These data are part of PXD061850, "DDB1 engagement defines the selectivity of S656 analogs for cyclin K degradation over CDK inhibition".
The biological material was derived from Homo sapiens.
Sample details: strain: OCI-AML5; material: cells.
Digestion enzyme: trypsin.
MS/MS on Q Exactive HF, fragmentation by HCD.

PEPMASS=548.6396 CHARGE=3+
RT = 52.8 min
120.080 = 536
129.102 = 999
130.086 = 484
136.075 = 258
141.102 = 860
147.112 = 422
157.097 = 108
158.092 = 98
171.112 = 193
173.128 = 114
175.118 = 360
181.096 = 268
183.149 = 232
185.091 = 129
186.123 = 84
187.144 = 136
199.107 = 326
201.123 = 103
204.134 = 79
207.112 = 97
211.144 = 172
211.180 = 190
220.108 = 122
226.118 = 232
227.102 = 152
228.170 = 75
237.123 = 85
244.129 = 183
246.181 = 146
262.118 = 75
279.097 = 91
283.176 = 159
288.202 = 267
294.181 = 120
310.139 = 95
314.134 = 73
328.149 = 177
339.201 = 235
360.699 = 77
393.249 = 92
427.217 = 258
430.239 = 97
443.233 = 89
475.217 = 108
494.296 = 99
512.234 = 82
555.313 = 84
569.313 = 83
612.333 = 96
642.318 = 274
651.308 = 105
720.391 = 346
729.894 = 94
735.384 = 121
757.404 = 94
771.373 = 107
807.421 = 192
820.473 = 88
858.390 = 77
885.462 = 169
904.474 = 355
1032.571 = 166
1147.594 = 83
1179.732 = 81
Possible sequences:
1) (+57.02)-KPTLDKPSPETFVK	75%
2) K(+57.02)PTLDKPSPETFVK	10%
Positional isomers that this scan does not fully resolve.
Protein: Very-long-chain 3-oxoacyl-CoA reductase (HSD17B12, Q53GQ0)
Peak assignments (best match): 120.08 is immonium F, 129.10 is y1-18, 130.09 is y1-17, 147.11 is y1, 186.12 is b1, 228.17 is y2-18, 246.18 is y2, 283.18 is b2, 310.14 is PET-18 internal, 314.13 is SPE internal, 328.15 is PET internal, 360.70 is y6^2+, 393.25 is y3, 427.22 is PTLD internal, 475.22 is PETF internal, 494.30 is y4, 512.23 is PSPET internal, 555.31 is PTLDK internal, 612.33 is b5, 720.39 is y6, 729.89 is y13^2+, 807.42 is y7, 904.47 is y8, 1032.57 is y9, 1147.59 is y10